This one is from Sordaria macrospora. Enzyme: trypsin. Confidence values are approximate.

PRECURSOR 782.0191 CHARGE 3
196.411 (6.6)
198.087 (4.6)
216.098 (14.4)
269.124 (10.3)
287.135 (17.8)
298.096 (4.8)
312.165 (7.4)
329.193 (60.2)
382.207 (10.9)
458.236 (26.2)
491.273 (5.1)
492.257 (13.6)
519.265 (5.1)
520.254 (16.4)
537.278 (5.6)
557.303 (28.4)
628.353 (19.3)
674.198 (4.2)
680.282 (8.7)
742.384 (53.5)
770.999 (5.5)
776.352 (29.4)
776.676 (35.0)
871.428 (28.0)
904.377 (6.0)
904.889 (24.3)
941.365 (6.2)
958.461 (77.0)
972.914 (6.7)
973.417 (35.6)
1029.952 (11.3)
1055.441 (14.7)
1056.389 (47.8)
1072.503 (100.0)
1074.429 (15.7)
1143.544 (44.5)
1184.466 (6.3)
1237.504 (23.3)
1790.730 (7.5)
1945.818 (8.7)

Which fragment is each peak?
y3 +GPR (329.193), y4 +E (458.236), y5 +V (557.303), y7 +NA (742.384), y8 +E (871.428), y9 +S (958.461), y10 +N (1072.503), y11 +A (1143.544), y17^2 (972.914), b2 +QS (216.098), b3 +A (287.135), b5 +LH (537.278), y3-17 (312.165), y16-17 (1790.730), b2-18 (198.087), b3-18 (269.124), b4-18 (382.207), b5-18 (519.265), b5-17 (520.254), b6-17 (680.282), b8-17 (941.365), b9-17 (1056.389), int HC[Carbamidomethyl] (298.096)

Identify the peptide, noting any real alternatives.
QSALHC[Carbamidomethyl]TC[Carbamidomethyl]DKANSENAVEGPR
Assignment confidence: 99%
Lower-ranked matches: none found

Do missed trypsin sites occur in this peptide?
Yes, 1; the enzyme did not cut after K10.

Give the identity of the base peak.
That peak, m/z 1072.503, is y10: the last 10 residues (NSENAVEGPR), charge 1+.

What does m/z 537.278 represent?
The peak at m/z 537.278 is b5: the first 5 residues (QSALH), charge 1+.